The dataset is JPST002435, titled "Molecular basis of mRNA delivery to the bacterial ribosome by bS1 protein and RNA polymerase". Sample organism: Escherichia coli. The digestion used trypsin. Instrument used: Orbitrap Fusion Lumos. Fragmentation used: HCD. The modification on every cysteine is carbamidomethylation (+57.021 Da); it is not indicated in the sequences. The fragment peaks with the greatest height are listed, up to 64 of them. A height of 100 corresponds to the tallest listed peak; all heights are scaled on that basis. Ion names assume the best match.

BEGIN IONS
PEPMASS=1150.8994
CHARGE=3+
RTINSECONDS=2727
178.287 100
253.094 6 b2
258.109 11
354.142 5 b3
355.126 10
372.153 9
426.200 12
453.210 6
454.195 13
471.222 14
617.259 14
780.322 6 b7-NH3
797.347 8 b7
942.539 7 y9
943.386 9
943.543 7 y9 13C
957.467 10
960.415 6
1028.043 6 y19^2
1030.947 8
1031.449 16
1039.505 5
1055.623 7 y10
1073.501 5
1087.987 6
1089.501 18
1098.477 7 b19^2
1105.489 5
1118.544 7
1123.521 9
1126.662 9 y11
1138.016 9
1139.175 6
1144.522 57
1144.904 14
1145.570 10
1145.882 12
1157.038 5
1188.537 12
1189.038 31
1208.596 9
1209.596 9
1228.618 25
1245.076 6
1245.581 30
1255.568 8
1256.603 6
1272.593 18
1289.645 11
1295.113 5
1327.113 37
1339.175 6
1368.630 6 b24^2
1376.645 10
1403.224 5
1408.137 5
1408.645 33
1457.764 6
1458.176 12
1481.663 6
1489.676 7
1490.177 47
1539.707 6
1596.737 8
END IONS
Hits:
1) DHTSDQLHAEFDGKENEELEALNIE(me)VAVAGR | 35%
Observed mass: 3449.676 Da